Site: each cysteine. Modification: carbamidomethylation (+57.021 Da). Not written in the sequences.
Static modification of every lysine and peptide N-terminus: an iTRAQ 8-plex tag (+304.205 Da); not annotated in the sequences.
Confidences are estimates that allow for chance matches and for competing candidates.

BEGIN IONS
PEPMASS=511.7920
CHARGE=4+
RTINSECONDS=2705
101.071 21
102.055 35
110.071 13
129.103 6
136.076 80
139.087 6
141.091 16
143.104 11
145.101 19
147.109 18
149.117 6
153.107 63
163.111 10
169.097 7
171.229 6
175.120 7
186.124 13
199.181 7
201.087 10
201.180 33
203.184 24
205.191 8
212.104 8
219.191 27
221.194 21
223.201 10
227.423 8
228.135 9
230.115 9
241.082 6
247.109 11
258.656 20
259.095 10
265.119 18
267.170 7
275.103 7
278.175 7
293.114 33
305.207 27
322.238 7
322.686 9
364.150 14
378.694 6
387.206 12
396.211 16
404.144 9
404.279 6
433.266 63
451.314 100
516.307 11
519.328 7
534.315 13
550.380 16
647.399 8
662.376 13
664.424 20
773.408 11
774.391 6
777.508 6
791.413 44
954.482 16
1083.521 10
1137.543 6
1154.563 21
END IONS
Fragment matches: 451.314 is y1, 550.380 is y2, 664.424 is y3, 777.508 is y4, 433.266 is b1, 534.315 is b2, 662.376 is b3, 791.413 is b4, 954.482 is b5, 1083.521 is b6, 1154.563 is b7, 647.399 is y3-NH3, 516.307 is b2-H2O, 773.408 is b4-H2O, 774.391 is b4-NH3, 1137.543 is b7-NH3, 201.087 is internal EA, 228.135 is internal LN, 265.119 is internal EY-CO, 275.103 is internal EY-H2O, 293.114 is internal EY, 364.150 is internal YEA, 101.071 is Imm-Q, 102.055 is Imm-E, 136.076 is Imm-Y
Possible sequences: {"QTQEYEALLNVK": "99%"}
Mods: only the fixed ones; Elemental formula: C77[13C]14H150N22[15N]2O28; Matched intensity: 53%; Backbone bonds with an ion: 11 of 11; Observed mass: 2043.139 Da

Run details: The biological source of the sample is Capra hircus. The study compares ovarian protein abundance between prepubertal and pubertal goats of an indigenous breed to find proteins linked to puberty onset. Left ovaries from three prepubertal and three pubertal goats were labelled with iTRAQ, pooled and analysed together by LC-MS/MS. Conditions of this sample: strain: Anhui white goat; material: ovary; itraq mix: prepubertal and pubertal ovaries. The digest was prepared with trypsin. What were the spectra measured on? Q Exactive HF.